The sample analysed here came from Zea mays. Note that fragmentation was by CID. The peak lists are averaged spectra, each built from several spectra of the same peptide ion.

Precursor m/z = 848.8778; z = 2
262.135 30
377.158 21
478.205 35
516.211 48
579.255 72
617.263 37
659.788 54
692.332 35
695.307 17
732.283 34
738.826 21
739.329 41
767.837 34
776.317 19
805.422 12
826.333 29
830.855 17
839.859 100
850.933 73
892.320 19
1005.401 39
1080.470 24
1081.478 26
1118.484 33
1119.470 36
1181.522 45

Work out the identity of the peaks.
262.135 y2, 377.158 y3, 478.205 y4, 579.255 y5, 692.332 y6, 805.422 y7, 1080.470 y9, 1181.522 y10, 659.788 y11^2, 695.307 y12^2, 738.826 y13^2, 516.211 b5, 617.263 b6, 732.283 b7, 892.320 b8, 1005.401 b9, 1118.484 b10, 839.859 prec-H2O^2, 1081.478 y9 iso1, 1119.470 b10 iso1

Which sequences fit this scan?
YGSAHTDC[Carbamidomethyl]IITTDDK - 99%

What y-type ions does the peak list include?
y2, y3, y4, y5, y6, y7, y9, y10, y11, y12 and y13.

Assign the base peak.
m/z 839.859: prec-H2O^2, the whole peptide after loss of water.

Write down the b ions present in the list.
b5, b6, b7, b8, b9 and b10.